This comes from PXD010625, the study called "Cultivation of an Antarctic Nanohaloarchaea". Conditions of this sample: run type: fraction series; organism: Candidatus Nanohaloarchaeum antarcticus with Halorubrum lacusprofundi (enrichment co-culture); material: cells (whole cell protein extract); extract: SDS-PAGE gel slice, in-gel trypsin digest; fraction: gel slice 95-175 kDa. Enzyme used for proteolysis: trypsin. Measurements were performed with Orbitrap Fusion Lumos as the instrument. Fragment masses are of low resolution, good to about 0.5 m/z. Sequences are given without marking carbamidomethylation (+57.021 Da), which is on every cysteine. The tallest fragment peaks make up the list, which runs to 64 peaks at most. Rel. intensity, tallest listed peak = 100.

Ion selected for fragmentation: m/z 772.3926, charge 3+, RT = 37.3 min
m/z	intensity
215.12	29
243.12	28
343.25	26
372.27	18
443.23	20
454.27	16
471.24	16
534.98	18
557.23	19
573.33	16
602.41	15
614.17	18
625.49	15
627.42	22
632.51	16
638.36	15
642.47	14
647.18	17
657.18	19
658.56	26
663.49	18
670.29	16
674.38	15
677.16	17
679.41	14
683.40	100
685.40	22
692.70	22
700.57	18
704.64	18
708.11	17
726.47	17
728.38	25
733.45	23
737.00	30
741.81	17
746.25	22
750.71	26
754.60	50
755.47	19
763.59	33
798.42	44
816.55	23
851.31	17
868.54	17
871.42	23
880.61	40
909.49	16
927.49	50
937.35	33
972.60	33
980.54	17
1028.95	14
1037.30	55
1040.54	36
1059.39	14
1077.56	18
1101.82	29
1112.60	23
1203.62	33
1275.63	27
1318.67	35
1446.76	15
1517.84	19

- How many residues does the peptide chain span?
  Peptide length = 20 residues.

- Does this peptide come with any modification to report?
  No, nothing to report.

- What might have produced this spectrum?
  IEEAIELAKDYLEDPDQPVK - 99%

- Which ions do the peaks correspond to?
  - 215.12: a2
- 243.12: b2
- 343.25: y3
- 372.27: b3
- 443.23: b4
- 454.27: y4-NH3
- 471.24: y4
- 557.23: b10^2
- 602.41: y10^2
- 638.36: b11^2
- 683.40: y6
- 685.40: b6
- 798.42: y7 or b7
- 871.42: y15-H2O^2
- 880.61: y15^2
- 909.49: y8-H2O
- 927.49: y8
- 937.35: y16^2
- 972.60: y17^2
- 980.54: b9-NH3
- 1037.30: y18^2
- 1040.54: y9
- 1101.82: y19^2
- 1112.60: b10
- 1203.62: y10
- 1275.63: b11
- 1318.67: y11
- 1446.76: y12
- 1517.84: y13 or b13

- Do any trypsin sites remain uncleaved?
  The count is 1, after K9.